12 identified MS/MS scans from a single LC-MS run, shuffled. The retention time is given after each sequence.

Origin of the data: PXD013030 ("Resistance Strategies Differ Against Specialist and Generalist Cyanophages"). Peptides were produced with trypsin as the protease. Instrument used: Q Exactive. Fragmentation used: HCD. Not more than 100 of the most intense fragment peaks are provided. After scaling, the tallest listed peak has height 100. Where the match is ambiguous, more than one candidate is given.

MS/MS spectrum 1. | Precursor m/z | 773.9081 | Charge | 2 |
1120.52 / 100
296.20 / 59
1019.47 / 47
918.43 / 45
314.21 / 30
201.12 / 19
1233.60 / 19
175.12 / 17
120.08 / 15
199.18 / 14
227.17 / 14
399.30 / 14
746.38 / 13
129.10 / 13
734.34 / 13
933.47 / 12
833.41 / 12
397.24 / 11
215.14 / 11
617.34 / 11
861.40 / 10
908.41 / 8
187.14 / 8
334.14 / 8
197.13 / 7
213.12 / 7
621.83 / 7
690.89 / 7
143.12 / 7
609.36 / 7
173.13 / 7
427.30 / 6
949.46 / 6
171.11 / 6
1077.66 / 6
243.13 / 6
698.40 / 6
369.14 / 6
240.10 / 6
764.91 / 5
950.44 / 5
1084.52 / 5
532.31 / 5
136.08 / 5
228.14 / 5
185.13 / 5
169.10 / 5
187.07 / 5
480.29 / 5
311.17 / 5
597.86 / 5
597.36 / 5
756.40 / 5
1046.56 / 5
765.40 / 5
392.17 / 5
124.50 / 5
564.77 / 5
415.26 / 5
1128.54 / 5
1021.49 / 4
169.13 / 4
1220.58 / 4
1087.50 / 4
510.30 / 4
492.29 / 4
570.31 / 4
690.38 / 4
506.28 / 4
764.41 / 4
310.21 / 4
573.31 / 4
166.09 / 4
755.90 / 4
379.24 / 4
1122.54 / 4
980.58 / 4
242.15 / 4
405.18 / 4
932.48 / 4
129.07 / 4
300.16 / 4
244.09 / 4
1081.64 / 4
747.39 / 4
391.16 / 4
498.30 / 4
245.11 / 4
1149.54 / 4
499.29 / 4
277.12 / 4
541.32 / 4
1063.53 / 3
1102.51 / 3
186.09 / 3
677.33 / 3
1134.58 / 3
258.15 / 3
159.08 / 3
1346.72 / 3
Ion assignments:
y1 +R: 175.12
y5: 617.34
y6 +E: 746.38
y7 +D: 861.40
y8 +G: 918.43
y9 +T: 1019.47
y10 +T: 1120.52
y11 +I: 1233.60
b2 +LS: 201.12
b3 +L: 314.21
y10-18: 1102.51
b3-18: 296.20
b11-17: 1128.54
a2: 173.13
precursor-17(2+): 765.40
TG internal: 159.08
IT-28 internal: 187.14
IT-18 internal: 197.13
LI-28 internal: 199.18
IT internal: 215.14
LI internal: 227.17
NI internal: 228.14
Possible sequences:
* LSLITTGDESQNIR | 99%
Recorded at 132.8 min

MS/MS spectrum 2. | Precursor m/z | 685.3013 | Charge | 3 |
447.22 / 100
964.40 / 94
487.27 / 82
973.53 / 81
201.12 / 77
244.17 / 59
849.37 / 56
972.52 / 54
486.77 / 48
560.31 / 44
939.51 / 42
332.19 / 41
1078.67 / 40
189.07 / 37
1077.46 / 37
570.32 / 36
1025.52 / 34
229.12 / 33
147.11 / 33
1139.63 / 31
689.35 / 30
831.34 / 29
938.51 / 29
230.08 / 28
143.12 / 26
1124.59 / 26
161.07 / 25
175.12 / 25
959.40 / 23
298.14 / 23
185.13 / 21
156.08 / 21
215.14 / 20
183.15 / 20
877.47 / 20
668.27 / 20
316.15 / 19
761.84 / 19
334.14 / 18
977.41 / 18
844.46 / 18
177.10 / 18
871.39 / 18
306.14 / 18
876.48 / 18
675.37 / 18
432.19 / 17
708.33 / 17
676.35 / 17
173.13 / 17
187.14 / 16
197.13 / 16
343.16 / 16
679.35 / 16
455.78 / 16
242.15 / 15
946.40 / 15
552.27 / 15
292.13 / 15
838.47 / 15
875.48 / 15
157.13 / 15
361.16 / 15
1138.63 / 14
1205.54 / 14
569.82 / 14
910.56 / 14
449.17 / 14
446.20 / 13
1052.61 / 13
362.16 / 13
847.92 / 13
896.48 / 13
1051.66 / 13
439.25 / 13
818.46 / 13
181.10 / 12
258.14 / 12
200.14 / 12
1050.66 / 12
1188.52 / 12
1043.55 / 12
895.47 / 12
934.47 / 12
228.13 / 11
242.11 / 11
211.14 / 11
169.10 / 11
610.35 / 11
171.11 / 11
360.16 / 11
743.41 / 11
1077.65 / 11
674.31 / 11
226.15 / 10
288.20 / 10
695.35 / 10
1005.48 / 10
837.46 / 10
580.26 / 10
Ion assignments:
y1 +K: 147.11
y3 +GQ: 332.19
y4 +N(deam): 447.22
y5 +I: 560.31
y6 +E: 689.35
y8 +DC(cam): 964.40
y13(2+): 761.84
b2 +GM: 189.07
b11: 977.41
b13 +ID: 1205.54
y2-17: 258.14
y8-18: 946.40
b9-18: 668.27
b10-18: 831.34
b11-18: 959.40
a2: 161.07
PGYQ internal: 446.20
PGYQID internal: 674.31
Possible sequences:
* GMAGTGGPGYQIDC(cam)EIN(deam)GQK | 99%
Recorded at 130.4 min

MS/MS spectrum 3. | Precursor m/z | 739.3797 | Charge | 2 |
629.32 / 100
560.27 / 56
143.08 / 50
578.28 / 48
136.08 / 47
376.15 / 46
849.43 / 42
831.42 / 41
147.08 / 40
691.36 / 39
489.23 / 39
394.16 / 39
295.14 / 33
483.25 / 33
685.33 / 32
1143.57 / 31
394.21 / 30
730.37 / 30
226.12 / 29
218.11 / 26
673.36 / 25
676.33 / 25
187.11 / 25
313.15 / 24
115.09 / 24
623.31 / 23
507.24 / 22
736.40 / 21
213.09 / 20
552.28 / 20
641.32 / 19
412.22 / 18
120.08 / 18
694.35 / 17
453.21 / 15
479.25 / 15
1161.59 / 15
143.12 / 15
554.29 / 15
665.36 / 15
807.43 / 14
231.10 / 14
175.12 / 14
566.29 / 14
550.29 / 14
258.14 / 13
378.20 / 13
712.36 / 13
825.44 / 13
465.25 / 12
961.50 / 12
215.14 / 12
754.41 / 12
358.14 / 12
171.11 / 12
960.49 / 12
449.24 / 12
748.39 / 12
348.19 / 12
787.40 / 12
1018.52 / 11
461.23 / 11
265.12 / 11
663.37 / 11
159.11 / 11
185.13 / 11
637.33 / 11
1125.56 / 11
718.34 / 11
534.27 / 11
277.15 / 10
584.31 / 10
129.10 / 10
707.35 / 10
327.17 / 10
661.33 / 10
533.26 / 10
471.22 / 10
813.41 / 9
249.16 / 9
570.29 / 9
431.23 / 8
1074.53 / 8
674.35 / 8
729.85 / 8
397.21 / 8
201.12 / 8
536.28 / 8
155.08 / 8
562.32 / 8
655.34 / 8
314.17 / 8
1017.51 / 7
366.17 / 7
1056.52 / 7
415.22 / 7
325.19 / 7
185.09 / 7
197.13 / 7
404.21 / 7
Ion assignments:
y2 +AG: 147.08
y3 +A: 218.11
y5 +SV: 404.21
y8 +PGA: 629.32
y9 +T: 730.37
y10 +G: 787.40
b2 +ET: 231.10
b3 +Y: 394.16
b4 +L: 507.24
b5 +A: 578.28
b6 +L: 691.36
b7 +G: 748.39
b8 +T: 849.43
b11 +PGA: 1074.53
b12 +S: 1161.59
y9-18: 712.36
b2-18: 213.09
b3-18: 376.15
b4-18: 489.23
b5-18: 560.27
b6-18: 673.36
b8-18: 831.42
b11-18: 1056.52
b12-18: 1143.57
a4: 479.25
a5: 550.29
a6: 663.37
AA-28 internal: 115.09
AA internal: 143.08
LG-28 internal: 143.12
PG internal: 155.08
SV-28 internal: 159.11
LG internal: 171.11
LA internal: 185.13
SV internal: 187.11
PGA internal: 226.12
YL-28 internal: 249.16
ASV internal: 258.14
TY internal: 265.12
YL internal: 277.15
GTPG internal: 313.15
TPGA internal: 327.17
YLA internal: 348.19
TYL internal: 378.20
PGASV internal: 412.22
TYLA internal: 449.24
PGASVA internal: 483.25
immonium Y: 136.08
Possible sequences:
* ETYLALGTPGASVAAG | 99%
Recorded at 161.8 min

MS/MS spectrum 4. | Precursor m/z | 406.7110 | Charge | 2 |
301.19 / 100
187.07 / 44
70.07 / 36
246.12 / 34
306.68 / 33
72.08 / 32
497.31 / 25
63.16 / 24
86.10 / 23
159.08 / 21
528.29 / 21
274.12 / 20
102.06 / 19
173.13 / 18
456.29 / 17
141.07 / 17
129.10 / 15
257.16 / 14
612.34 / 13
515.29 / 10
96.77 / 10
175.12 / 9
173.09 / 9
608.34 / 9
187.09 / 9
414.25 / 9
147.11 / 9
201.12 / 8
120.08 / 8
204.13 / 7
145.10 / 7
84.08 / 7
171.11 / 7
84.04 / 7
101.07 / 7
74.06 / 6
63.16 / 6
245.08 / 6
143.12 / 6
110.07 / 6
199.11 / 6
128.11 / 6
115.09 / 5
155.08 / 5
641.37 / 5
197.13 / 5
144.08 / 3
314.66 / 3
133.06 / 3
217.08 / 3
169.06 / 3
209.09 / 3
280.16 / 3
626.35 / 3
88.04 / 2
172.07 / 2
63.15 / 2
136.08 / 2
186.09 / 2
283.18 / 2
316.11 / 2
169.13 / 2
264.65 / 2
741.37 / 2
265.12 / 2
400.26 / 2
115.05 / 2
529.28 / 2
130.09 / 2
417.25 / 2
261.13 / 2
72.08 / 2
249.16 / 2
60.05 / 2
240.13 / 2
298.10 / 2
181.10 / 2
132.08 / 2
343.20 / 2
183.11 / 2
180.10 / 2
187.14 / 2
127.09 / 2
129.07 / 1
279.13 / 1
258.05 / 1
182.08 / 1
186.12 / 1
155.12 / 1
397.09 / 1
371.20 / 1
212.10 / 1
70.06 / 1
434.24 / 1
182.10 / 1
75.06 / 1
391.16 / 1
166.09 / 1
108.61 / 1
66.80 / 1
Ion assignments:
y1 +K: 147.11
y2 +G: 204.13
y3 +P: 301.19
y4 +V: 400.26
y5 +P: 497.31
y5(2+): 249.16
y6 +E: 626.35
y7 +D: 741.37
b2 +AD: 187.07
b3 +E: 316.11
y1-18: 129.10
y1-17: 130.09
y2-18: 186.12
y3-18: 283.18
y6-18: 608.34
b2-18: 169.06
b3-18: 298.10
a2: 159.08
immonium P: 70.07
immonium V: 72.08
immonium E-18: 84.04
immonium K-17: 84.08
immonium D: 88.04
immonium E: 102.06
Possible sequences:
* ADEPVPGK | 99%
Recorded at 48.4 min

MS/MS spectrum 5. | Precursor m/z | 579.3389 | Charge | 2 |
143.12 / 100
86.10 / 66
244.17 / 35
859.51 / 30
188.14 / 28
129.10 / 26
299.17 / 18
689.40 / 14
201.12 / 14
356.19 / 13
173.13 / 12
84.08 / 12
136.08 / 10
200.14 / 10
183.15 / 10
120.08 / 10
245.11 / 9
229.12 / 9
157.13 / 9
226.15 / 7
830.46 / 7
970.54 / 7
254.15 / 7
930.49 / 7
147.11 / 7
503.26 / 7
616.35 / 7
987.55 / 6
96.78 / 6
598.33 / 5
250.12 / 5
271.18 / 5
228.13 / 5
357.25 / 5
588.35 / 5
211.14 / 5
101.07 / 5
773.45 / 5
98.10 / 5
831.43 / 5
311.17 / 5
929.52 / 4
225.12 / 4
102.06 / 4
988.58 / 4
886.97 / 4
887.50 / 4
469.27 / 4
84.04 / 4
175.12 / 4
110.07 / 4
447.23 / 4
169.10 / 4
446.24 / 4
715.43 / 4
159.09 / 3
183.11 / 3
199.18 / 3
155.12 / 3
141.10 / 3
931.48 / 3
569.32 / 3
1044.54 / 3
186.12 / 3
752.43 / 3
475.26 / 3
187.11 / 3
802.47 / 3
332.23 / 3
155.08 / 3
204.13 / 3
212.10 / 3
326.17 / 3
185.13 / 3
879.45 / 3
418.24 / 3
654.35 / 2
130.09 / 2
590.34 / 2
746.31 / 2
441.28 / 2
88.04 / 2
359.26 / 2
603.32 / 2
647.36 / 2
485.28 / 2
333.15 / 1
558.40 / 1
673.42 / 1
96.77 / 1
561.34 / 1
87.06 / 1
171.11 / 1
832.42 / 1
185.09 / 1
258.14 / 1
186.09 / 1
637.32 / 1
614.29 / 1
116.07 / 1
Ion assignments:
y1 +K: 147.11
y2 +P: 244.17
y3 +I: 357.25
y5 +GF: 561.34
y7 +GA: 689.40
y8 +I: 802.47
y9 +G: 859.51
y10 +Q: 987.55
b1 +(cam)-I: 171.11
b2 +Q: 299.17
b3 +G: 356.19
b4 +I: 469.27
b7 +GAG: 654.35
y1-18: 129.10
y1-17: 130.09
y2-18: 226.15
y10-17: 970.54
b7-17: 637.32
a1: 143.12
a2: 271.18
a4: 441.28
IP-28 internal: 183.15
QG internal: 186.09
IP internal: 211.14
GIG internal: 228.13
GAGF internal: 333.15
immonium Q-17: 84.04
immonium K-17: 84.08
immonium L/I: 86.10
immonium Q: 101.07
immonium F: 120.08
Possible sequences:
* (cam)-IQGIGAGFIPK | 90%
Recorded at 150.5 min

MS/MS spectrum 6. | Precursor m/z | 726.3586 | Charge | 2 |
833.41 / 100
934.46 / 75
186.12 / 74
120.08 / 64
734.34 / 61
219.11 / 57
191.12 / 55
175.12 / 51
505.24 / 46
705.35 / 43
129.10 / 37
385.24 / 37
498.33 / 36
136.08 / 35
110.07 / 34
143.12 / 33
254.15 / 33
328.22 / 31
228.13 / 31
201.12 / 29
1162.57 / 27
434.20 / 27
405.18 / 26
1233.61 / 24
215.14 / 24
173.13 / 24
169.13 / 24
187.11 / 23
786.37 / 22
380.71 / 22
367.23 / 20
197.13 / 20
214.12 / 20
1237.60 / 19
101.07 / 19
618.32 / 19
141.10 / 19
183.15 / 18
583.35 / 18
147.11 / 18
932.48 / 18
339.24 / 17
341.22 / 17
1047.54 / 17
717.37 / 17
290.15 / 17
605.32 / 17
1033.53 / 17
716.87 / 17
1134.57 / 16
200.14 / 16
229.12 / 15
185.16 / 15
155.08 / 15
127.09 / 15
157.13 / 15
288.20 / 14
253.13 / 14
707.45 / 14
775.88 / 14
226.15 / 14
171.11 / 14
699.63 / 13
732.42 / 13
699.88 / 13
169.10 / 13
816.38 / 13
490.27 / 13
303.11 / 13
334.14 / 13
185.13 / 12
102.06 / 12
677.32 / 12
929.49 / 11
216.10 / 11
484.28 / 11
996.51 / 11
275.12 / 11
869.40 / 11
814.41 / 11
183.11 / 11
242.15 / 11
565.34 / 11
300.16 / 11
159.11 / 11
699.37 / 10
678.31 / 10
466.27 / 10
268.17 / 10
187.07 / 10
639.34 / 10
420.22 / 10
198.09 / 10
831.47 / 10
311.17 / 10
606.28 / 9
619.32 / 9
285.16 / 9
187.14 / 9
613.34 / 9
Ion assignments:
y1 +R: 175.12
y4 +GSD: 434.20
y5 +A: 505.24
y6 +I: 618.32
y7 +S: 705.35
y8 +Q: 833.41
y9 +T: 934.46
y10 +L: 1047.54
y12 +AD: 1233.61
b2 +AF: 219.11
b3 +A: 290.15
b4 +D: 405.18
b12: 1162.57
b8-18: 816.38
a2: 191.12
a12: 1134.57
AGS-18 internal: 198.09
AGS internal: 216.10
IAG internal: 242.15
ADL internal: 300.16
FAD internal: 334.14
immonium Q: 101.07
immonium F: 120.08
Possible sequences:
* AFADLTQSIAGSDR | 99%
Recorded at 147.1 min

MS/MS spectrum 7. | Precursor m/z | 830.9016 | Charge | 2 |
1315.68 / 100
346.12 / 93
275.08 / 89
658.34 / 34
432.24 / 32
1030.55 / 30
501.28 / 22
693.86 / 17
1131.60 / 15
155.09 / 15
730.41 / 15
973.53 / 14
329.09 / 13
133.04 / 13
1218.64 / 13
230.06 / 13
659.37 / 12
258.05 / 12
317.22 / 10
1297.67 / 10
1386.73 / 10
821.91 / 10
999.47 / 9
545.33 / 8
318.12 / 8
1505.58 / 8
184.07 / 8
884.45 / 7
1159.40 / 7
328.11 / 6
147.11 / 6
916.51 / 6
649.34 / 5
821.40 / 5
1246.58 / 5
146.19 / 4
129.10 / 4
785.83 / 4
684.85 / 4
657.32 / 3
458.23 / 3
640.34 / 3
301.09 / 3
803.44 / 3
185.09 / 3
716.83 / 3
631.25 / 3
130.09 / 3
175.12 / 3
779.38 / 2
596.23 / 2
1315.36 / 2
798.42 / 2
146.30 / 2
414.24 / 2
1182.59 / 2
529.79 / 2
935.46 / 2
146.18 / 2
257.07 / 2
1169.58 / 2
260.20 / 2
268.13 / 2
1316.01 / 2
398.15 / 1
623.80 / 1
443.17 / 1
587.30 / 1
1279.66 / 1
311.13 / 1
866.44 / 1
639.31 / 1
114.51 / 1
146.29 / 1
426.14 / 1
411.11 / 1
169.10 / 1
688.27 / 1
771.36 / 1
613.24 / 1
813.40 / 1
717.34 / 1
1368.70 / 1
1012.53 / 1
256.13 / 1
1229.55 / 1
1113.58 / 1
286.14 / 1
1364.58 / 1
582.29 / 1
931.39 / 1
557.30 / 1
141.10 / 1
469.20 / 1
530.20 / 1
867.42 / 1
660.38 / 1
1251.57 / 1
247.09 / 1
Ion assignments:
y1 +K: 147.11
y2 +I: 260.20
y3 +G: 317.22
y4 +N(deam): 432.24
y5 +I: 545.33
y6 +N: 659.37
y7 +A: 730.41
y9 +SV: 916.51
y10 +G: 973.53
y11 +G: 1030.55
y12 +T: 1131.60
y13 +S: 1218.64
y14 +P: 1315.68
y14(2+): 658.34
y15 +A: 1386.73
y15(2+): 693.86
b2 +C(cam)N: 275.08
b3 +A: 346.12
b4 +P: 443.17
b5 +S: 530.20
b6 +T: 631.25
b7 +G: 688.27
b10 +GSV: 931.39
b13 +ANI: 1229.55
y1-18: 129.10
y1-17: 130.09
y11-18: 1012.53
y12-18: 1113.58
y12-18(2+): 557.30
y14-18: 1297.67
y14-18(2+): 649.34
y15-18: 1368.70
b2-18: 257.07
b2-17: 258.05
b3-18: 328.11
b3-17: 329.09
b4-17: 426.14
b6-18: 613.24
a1: 133.04
a2: 247.09
a3: 318.12
AP-28 internal: 141.10
AP internal: 169.10
PS internal: 185.09
APS internal: 256.13
PST-18 internal: 268.13
PST internal: 286.14
Possible sequences:
* C(cam)NAPSTGGSVANIN(deam)GIK | 99%
Recorded at 102.9 min

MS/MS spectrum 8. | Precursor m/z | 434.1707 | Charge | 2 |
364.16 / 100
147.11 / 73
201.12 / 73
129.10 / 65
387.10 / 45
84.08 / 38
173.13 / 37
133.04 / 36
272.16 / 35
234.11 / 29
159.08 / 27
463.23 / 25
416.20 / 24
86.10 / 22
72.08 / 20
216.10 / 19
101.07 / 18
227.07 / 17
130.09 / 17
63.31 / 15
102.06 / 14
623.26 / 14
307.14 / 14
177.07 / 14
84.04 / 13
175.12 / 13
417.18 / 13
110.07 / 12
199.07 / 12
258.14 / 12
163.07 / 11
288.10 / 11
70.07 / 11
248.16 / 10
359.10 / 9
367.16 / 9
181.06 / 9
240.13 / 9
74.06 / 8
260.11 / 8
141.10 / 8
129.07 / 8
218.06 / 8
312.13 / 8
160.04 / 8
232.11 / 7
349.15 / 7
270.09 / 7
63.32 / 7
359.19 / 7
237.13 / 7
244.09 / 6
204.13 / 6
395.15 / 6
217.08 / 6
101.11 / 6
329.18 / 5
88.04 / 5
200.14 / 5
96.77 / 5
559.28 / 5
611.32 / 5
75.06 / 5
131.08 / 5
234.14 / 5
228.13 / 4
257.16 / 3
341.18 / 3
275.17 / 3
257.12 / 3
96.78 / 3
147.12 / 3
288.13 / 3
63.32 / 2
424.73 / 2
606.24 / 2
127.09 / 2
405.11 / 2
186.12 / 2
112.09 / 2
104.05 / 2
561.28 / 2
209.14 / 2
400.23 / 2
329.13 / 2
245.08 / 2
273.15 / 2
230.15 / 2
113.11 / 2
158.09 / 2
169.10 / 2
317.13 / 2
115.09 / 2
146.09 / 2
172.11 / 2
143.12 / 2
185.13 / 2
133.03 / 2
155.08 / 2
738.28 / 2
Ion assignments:
y1 +K: 147.11
y2 +C(cam): 307.14
y3 +G: 364.16
y4 +V: 463.23
y5 +C(cam): 623.26
y5(2+): 312.13
y6 +D: 738.28
b2 +ED: 245.08
b3 +C(cam): 405.11
y1-18: 129.10
y1-17: 130.09
y5-17: 606.24
b2-18: 227.07
b3-18: 387.10
a1: 102.06
a2: 217.08
C(cam)VG internal: 317.13
immonium V: 72.08
immonium E-18: 84.04
immonium K-17: 84.08
immonium D: 88.04
immonium K: 101.11
immonium C(cam): 133.04
Possible sequences:
* EDC(cam)VGC(cam)K | 99%
Recorded at 41.1 min

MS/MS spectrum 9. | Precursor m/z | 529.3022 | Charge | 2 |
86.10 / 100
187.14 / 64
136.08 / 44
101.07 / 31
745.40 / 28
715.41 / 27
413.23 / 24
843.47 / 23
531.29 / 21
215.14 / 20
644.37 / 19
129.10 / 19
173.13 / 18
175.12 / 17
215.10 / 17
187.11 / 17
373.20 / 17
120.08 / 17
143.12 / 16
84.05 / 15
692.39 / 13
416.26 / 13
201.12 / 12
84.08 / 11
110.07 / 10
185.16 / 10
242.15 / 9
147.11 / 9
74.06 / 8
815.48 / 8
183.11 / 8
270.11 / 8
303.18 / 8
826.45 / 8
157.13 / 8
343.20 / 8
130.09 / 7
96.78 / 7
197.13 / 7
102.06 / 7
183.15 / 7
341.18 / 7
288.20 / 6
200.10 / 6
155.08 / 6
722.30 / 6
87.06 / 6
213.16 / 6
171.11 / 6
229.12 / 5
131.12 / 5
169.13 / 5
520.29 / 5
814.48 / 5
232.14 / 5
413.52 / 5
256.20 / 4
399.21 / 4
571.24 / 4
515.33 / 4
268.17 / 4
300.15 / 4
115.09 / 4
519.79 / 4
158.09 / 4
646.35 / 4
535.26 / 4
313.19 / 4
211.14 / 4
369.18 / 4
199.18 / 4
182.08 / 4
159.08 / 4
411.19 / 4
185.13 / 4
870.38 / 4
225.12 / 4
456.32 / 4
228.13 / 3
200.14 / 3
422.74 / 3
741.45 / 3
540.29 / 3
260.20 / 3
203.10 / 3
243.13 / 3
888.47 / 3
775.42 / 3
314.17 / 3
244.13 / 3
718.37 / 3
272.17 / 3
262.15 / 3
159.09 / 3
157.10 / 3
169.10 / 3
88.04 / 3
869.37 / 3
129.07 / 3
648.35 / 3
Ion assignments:
y1 +R: 175.12
y2 +G: 232.14
y3 +A: 303.18
y4 +L: 416.26
y5 +D: 531.29
y6 +I: 644.37
y7 +A: 715.41
y8 +Q: 843.47
b2 +TL: 215.14
b3 +Q: 343.20
y1-17: 158.09
y8-17: 826.45
y8-18(2+): 413.23
b2-18: 197.13
a1: 74.06
a2: 187.14
LAG internal: 242.15
AID internal: 300.15
LQA internal: 313.19
immonium Q-17: 84.05
immonium L/I: 86.10
immonium D: 88.04
immonium Q: 101.07
Possible sequences:
* TLQAIDLAGR | 99%
Recorded at 123.5 min

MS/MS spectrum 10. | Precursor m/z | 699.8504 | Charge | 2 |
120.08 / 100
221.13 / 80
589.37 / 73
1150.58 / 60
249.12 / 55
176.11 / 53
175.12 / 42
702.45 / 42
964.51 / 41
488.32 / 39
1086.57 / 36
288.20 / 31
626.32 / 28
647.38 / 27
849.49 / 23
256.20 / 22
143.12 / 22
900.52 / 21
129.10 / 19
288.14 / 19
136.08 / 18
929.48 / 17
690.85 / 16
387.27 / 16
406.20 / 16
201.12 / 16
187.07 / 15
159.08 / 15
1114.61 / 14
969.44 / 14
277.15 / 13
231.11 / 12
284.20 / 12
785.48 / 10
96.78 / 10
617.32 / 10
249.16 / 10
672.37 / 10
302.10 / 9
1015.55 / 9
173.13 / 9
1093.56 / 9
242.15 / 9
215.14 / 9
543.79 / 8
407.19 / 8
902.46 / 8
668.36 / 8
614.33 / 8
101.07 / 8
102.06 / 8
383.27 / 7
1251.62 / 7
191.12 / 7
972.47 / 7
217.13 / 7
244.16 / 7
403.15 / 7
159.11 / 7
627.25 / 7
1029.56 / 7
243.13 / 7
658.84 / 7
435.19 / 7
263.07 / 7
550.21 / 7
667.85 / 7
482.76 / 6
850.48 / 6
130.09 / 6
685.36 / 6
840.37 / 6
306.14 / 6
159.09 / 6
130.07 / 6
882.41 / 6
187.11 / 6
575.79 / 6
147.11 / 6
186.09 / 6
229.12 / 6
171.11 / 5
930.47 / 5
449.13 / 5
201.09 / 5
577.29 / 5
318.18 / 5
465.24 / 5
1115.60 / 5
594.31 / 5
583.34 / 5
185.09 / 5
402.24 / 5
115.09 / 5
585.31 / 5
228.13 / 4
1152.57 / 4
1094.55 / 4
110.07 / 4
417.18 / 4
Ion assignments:
y1 +R: 175.12
y2 +L: 288.20
y3 +V: 387.27
y4 +T: 488.32
y5 +T: 589.37
y6 +L: 702.45
y7 +M(ox): 849.49
y8 +D: 964.51
y8(2+): 482.76
y9 +E: 1093.56
y10 +G: 1150.58
y10(2+): 575.79
y11 +T: 1251.62
y11(2+): 626.32
b2 +FT: 249.12
b3 +G: 306.14
b4 +E: 435.19
b5 +D: 550.21
y7-64: 785.48
y8-64: 900.52
y9-64: 1029.56
y10-64: 1086.57
y10-64(2+): 543.79
y11-64(2+): 594.31
y11-18(2+): 617.32
b2-18: 231.11
b3-18: 288.14
b4-18: 417.18
a2: 221.13
precursor-64(2+): 667.85
precursor-18(2+): 690.85
TG internal: 159.08
TV-28 internal: 173.13
GE internal: 187.07
TV internal: 201.12
LT internal: 215.14
DM(ox) internal: 263.07
GED internal: 302.10
TGED internal: 403.15
GEDM(ox) internal: 449.13
immonium E: 102.06
immonium F: 120.08
Possible sequences:
* FTGEDM(ox)LTTVLR | 99%
Recorded at 153.6 min

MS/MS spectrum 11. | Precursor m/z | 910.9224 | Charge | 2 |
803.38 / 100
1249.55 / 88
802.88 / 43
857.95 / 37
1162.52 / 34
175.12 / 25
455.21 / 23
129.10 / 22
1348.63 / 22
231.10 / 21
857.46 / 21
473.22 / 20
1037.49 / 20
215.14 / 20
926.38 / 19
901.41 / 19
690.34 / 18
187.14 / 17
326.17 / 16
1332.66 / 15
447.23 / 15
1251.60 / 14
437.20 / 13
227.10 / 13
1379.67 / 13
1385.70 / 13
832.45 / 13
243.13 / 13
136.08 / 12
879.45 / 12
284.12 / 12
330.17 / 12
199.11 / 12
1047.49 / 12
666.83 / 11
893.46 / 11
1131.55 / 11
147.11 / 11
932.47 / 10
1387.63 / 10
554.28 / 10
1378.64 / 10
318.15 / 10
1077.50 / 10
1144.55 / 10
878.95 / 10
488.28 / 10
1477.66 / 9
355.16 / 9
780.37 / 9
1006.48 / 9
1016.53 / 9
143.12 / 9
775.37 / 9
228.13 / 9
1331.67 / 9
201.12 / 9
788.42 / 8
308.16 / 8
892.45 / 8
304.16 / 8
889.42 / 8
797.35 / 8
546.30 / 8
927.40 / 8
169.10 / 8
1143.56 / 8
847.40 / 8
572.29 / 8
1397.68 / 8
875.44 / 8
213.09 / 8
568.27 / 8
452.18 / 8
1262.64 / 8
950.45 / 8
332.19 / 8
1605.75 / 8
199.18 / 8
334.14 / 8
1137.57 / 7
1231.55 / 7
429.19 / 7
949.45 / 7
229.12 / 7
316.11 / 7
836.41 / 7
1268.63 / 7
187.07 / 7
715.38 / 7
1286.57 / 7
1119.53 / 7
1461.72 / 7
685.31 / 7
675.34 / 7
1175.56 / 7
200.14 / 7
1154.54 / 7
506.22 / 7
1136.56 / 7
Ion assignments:
y1 +R: 175.12
y2 +E: 304.16
y4 +AI: 488.28
y6 +SD: 690.34
y8 +EI: 932.47
y9 +D: 1047.49
y10 +N(deam): 1162.52
y11 +S: 1249.55
y12 +V: 1348.63
y13 +E: 1477.66
b2 +EL: 243.13
b4 +TE: 473.22
b5 +V: 572.29
y11-18: 1231.55
b3-18: 326.17
b4-18: 455.21
b5-18: 554.28
a2: 215.14
TEV internal: 330.17
DAIE internal: 429.19
Possible sequences:
* ELTEVSN(deam)DEISDAIER | 99%
Recorded at 145.0 min

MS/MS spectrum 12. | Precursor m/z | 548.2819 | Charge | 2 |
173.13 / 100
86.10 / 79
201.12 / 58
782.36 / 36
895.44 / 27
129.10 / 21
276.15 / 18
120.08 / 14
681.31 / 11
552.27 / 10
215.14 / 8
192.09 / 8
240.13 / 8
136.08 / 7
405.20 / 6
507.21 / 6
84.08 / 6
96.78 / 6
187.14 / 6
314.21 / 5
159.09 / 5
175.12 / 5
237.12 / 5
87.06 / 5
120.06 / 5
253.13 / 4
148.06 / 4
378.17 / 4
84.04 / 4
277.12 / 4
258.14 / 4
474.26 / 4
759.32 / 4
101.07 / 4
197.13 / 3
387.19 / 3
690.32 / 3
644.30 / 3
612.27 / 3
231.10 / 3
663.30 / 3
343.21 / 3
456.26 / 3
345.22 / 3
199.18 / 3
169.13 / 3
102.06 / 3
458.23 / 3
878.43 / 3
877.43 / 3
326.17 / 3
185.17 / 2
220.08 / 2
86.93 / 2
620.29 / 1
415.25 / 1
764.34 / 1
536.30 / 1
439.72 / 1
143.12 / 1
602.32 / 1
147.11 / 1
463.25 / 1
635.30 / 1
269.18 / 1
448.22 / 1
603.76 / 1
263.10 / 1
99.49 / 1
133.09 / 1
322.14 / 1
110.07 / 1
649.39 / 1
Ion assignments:
y1 +E: 148.06
y2 +K: 276.15
y3 +E: 405.20
y4 +F: 552.27
y5 +E: 681.31
y6 +T: 782.36
y7 +I: 895.44
y7(2+): 448.22
b2 +SL: 201.12
b3 +I: 314.21
b4 +T: 415.25
y2-18: 258.14
y3-18: 387.19
y5-18: 663.30
y6-18: 764.34
y7-18: 877.43
a2: 173.13
IT-28 internal: 187.14
IT-18 internal: 197.13
IT internal: 215.14
TE internal: 231.10
EF internal: 277.12
TEF internal: 378.17
TEFE internal: 507.21
immonium E-18: 84.04
immonium K-17: 84.08
immonium L/I: 86.10
immonium E: 102.06
immonium F: 120.08
y7-18 M+1: 878.43
Possible sequences:
* SLITEFEKE | 99%
Recorded at 157.0 min